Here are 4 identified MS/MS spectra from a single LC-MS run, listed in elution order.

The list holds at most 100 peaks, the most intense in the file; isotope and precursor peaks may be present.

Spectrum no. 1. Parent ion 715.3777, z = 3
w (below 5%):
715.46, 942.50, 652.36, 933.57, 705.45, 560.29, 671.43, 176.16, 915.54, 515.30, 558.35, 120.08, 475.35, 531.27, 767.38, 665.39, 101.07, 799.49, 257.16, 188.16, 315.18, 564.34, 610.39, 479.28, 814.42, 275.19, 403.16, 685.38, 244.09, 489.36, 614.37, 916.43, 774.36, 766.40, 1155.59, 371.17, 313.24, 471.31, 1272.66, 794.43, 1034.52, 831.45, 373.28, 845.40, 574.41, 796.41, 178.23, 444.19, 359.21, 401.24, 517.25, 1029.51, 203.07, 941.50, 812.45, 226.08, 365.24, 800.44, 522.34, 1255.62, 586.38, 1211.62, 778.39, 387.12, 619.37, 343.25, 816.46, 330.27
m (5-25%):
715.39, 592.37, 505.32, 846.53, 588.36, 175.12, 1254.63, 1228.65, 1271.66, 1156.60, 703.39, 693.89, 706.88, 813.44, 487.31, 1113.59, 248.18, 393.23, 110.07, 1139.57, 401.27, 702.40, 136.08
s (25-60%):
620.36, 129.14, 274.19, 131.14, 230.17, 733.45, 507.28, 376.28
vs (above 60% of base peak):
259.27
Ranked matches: {"(tmt)-YNIILSNSDQNM(ox)EK(tmt) at M+1": "98%"}
Assigned peaks: 101.07 Imm-Q | 129.14 reporter | 131.14 reporter | 136.08 Imm-Y | 230.17 cleaved tag | 365.24 a1 | 376.28 y1 | 393.23 b1 | 479.28 a2 | 487.31 y2-18 | 505.32 y2 | 507.28 b2 | 588.36 y3-64 | 592.37 a3 | 620.36 b3 | 652.36 y3 | 702.40 y4-64 | 705.45 a4 | 733.45 b4 | 766.40 y4 | 846.53 b5 | 933.57 b6

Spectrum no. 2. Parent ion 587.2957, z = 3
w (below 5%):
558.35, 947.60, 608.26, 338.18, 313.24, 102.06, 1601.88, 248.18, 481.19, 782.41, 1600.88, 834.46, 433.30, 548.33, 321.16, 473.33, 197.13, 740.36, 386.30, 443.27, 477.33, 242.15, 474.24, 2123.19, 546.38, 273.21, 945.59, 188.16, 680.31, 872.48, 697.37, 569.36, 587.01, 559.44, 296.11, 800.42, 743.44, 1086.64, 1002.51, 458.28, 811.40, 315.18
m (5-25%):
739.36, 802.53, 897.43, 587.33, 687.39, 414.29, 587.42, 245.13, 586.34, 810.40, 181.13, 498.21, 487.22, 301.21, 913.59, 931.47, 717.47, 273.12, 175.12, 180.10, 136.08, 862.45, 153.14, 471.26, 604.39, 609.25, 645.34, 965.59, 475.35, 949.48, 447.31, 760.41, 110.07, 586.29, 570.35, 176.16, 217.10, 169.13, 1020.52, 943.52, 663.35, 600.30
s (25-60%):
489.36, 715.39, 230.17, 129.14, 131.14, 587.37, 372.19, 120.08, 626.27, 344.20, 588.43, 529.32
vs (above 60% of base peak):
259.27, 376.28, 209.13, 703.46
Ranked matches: {"(tmt)-AIN(deam)GEFSAIQC(cam)YR at M+1": "90%"}
Assigned peaks: 102.06 Imm-E | 120.08 Imm-F | 129.14 reporter | 131.14 reporter | 136.08 Imm-Y | 175.12 y1 | 230.17 cleaved tag | 273.21 a1 | 301.21 b1 | 321.16 y2-17 | 338.18 y2 | 386.30 a2 | 414.29 b2 | 481.19 y3-17 | 498.21 y3 | 529.32 b3 | 608.26 y4-18 | 609.25 y4-17 | 626.27 y4 | 687.39 a5 | 697.37 b5-18 | 715.39 b5 | 739.36 y5 | 740.36 y5 13C | 810.40 y6 | 811.40 y6 13C | 834.46 a6 | 862.45 b6 | 897.43 y7 | 931.47 b7-18 | 949.48 b7 | 1002.51 b8-18 | 1020.52 b8

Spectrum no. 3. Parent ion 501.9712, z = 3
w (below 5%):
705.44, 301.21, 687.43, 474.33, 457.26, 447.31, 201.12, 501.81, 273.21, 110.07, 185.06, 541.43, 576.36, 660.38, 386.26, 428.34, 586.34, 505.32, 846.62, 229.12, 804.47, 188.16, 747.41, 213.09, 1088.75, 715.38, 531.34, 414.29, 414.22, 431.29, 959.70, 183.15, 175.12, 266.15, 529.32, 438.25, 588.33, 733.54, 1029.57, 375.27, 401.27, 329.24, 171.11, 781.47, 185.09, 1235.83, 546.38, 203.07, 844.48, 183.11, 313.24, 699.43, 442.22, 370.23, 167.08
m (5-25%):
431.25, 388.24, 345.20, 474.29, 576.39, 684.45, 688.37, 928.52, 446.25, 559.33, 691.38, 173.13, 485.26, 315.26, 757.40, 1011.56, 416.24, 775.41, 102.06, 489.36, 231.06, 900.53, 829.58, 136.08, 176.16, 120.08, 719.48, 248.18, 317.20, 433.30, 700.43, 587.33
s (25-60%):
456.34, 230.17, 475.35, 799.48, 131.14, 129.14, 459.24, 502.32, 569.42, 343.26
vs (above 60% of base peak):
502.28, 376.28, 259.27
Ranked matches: {"(tmt)-ILLN(deam)DETVK(tmt)": "99%"}
Assigned peaks: 102.06 Imm-E | 129.14 reporter | 131.14 reporter | 173.13 internal TV-28 | 183.11 internal TV-18 | 201.12 internal TV | 203.07 internal N(deam)D-28 | 229.12 internal LN(deam) | 230.17 cleaved tag | 231.06 internal N(deam)D | 315.26 a1 | 343.26 b1 | 376.28 y1 | 428.34 a2 | 456.34 b2 | 459.24 y6-18(2+) | 475.35 y2 | 541.43 a3 | 569.42 b3 | 576.39 y3 | 684.45 b4 | 687.43 y4-18 | 705.44 y4 | 781.47 b5-18 | 799.48 b5 | 900.53 a6 | 928.52 b6 | 1011.56 b7-18 | 1029.57 b7

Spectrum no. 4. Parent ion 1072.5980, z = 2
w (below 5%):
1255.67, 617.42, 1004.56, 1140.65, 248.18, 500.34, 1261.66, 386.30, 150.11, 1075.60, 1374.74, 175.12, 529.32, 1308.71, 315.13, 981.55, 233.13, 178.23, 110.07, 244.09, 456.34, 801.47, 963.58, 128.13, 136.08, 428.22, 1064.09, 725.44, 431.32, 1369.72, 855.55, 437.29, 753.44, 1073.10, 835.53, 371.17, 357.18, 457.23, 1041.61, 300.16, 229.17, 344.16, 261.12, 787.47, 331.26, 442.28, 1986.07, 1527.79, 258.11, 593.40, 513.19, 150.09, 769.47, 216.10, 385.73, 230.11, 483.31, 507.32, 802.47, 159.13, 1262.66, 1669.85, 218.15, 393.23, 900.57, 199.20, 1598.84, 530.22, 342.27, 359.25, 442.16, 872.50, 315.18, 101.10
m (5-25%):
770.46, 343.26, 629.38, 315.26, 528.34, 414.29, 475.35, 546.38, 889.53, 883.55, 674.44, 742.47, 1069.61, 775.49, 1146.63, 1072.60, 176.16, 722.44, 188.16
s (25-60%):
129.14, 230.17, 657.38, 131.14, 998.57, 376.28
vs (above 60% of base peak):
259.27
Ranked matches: {"(tmt)-LANEILDAAN(deam)NTGAAVK(tmt)": "99%"}
Assigned peaks: 128.13 reporter | 129.14 reporter | 131.14 reporter | 216.10 internal NT | 230.11 internal TGA | 230.17 cleaved tag | 244.09 internal NE | 258.11 internal DAA | 300.16 internal LDA | 315.13 internal ANE | 315.26 a1 | 343.26 b1 | 344.16 internal NTGA | 357.18 internal NEI | 359.25 y1-17 | 376.28 y1 | 386.30 a2 | 414.29 b2 | 428.22 internal ANEI | 475.35 y2 | 500.34 a3 | 528.34 b3 | 546.38 y3 | 617.42 y4 | 629.38 a4 | 657.38 b4 | 674.44 y5 | 742.47 a5 | 753.44 b5-17 | 770.46 b5 | 775.49 y6 | 855.55 a6 | 872.50 y7-17 | 883.55 b6 | 889.53 y7 | 981.55 b7-17 | 998.57 b7 | 1004.56 y8 | 1041.61 a8 | 1064.09 prec-17(2+) | 1069.61 b8 | 1072.60 prec(2+) | 1073.10 prec(2+) 13C | 1075.60 y9 | 1140.65 b9 | 1146.63 y10 | 1255.67 b10 | 1261.66 y11 | 1262.66 y11 13C | 1369.72 b11 | 1374.74 y12 | 1527.79 b13 | 1598.84 b14 | 1669.85 b15

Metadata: Derived from Bacillus subtilis PY79. Sample details: strain: PY79; material: mature spores; extract: high pH reversed-phase peptide fraction; fraction: 3. The protein sample was treated with trypsin for digestion. The experiment used Orbitrap Fusion as its mass spectrometer.